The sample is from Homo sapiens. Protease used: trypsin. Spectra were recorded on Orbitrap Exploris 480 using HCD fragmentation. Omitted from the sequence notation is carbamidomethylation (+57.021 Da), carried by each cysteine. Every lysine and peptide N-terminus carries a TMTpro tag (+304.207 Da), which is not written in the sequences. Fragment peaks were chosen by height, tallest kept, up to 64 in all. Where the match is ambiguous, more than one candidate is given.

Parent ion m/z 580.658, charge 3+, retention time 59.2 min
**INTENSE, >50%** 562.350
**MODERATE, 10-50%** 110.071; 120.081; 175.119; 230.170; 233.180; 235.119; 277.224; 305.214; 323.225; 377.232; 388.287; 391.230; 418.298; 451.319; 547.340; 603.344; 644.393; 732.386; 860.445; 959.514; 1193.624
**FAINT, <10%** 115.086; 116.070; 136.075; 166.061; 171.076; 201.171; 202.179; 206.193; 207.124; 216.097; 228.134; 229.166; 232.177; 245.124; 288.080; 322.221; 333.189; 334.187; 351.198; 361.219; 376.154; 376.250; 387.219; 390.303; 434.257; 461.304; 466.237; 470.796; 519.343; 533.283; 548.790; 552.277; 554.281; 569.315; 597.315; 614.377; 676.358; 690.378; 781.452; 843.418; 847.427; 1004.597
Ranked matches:
1. LEPHVQEIEVSR (99%)
Modifications: only the fixed ones
Molecular formula: C70[13C]7H127N19[15N]2O24
Cleavages seen: 9 of 11
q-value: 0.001
Species: Homo sapiens
Stretches of unproven order: I8-E9, V10-S11
Fragment assignments: 110.071 = imm. H; 175.119 = y1+; 245.124 = y2-NH3+; 305.214 = intact tag; 334.187 = int PHV; 361.219 = y3+; 390.303 = a1+; 391.230 = b4++; 418.298 = b1+; 519.343 = a2+; 547.340 = b2+; 548.790 = y9++; 569.315 = b7++; 597.315 = y10++; 603.344 = y5+; 644.393 = b3+; 690.378 = b9++; 732.386 = y6+; 781.452 = b4+; 843.418 = y7-NH3+; 860.445 = y7+; 959.514 = y8+; 1193.624 = y10+